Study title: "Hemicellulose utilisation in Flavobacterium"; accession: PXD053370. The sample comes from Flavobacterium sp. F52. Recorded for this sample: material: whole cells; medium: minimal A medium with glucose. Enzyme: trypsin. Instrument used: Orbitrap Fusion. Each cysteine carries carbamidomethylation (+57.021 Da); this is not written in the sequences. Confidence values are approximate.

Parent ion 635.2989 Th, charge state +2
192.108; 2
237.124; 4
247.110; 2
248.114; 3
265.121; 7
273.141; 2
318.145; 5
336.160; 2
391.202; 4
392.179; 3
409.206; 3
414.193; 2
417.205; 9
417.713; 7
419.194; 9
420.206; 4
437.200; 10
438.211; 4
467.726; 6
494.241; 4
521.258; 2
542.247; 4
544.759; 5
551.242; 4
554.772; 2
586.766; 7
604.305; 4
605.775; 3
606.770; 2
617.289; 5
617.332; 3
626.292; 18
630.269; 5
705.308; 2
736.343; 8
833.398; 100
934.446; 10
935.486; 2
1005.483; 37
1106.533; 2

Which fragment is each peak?
y4 420.21, y5 +T 521.26, y7 +TN 736.34, y8 +P 833.40, y8²⁺ 417.21, y9 +T 934.45, y9²⁺ 467.73, y10 +A 1005.48, y11 +T 1106.53, b2 +YT 265.12, b3 +A 336.16, b4 +T 437.20, y10-H2O²⁺ 494.24, y11-H2O²⁺ 544.76, b2-H2O 247.11, b3-H2O 318.15, b4-H2O 419.19, b6-H2O 617.29, a2 237.12, a4 409.21, prec-H2O²⁺ 626.29, int. PTNTSE 630.27

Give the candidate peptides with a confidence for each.
YTATPTNTSEGK, near certain, 99%

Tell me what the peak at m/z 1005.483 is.
The peak at m/z 1005.483 comes from y10, that is, the last 10 residues (ATPTNTSEGK), charge 1+.

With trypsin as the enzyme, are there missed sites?
The peptide contains none.